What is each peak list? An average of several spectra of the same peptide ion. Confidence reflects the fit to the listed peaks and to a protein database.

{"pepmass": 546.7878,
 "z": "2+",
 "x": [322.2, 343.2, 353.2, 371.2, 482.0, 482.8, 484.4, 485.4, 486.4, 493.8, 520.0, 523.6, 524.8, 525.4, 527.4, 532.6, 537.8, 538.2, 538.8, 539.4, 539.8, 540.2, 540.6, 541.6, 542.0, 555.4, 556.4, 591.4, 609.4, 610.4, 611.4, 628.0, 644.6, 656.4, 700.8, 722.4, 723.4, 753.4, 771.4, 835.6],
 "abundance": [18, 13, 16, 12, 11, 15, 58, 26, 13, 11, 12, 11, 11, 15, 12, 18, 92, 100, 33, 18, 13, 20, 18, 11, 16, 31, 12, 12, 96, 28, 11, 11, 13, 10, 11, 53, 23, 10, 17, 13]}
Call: GAEILADTFR
Estimated confidence: secure, 98%
Modifications: none | Theoretical neutral mass: 1091.5611 Da | Residues whose order the peaks leave open: G1-A2, D7-T8, F9-R10
Peak annotations:
ion	m/z
y2+	322.2
y5+	609.4
y6+	722.4
y7+	835.6
y8++	482.8
b4+	371.2
b5+	484.4
b6+	555.4
b8+	771.4
b4-H2O+	353.2
b8-H2O+	753.4
a4+	343.2
p-H2O++	537.8
b6+ iso1	556.4
y5+ iso1	610.4
y6+ iso1	723.4

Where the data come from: The sample derives from Danio rerio. The method of fragmentation was CID. Fragment tolerance: 0.5 m/z.